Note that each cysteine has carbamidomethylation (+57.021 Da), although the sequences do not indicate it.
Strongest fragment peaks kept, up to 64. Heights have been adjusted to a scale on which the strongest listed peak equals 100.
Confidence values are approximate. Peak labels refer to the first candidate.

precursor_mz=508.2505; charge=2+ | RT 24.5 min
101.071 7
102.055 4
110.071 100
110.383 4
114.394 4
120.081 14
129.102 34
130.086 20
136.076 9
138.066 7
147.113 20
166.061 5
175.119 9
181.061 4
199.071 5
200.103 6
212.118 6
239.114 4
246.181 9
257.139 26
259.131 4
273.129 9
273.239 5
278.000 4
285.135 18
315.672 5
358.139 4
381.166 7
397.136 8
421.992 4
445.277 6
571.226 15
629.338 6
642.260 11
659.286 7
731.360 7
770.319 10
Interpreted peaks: 147.113: y1 +K; 246.181: y2 +V; 445.277: y4 +AQ; 731.360: y7 +NGD; 285.135: b2 +HF; 571.226: b5 +NGD; 642.260: b6 +A; 770.319: b7 +Q; 129.102: y1-H2O; 130.086: y1-NH3; 381.166: b3-H2O; 257.139: a2; 200.103: int. AQ; 101.071: Imm-Q; 110.071: Imm-H; 120.081: Imm-F
Best match: HFNGDAQVK [almost certain, 99%]
PTMs: none | Chemical formula: C44H66N14O14 | Calculated mass: 1014.4883 Da | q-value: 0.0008 | Residues the ladder does not order: H1-F2, N3-D5

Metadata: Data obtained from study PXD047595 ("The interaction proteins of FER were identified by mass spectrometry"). Sampled organism(s): Arabidopsis thaliana. Experimental condition: genotype: FER-GFP transgenic; treatment: FER-GFP pull-down. Protease used: trypsin. The measurements used Q Exactive Plus as the mass spectrometer and HCD for fragmentation.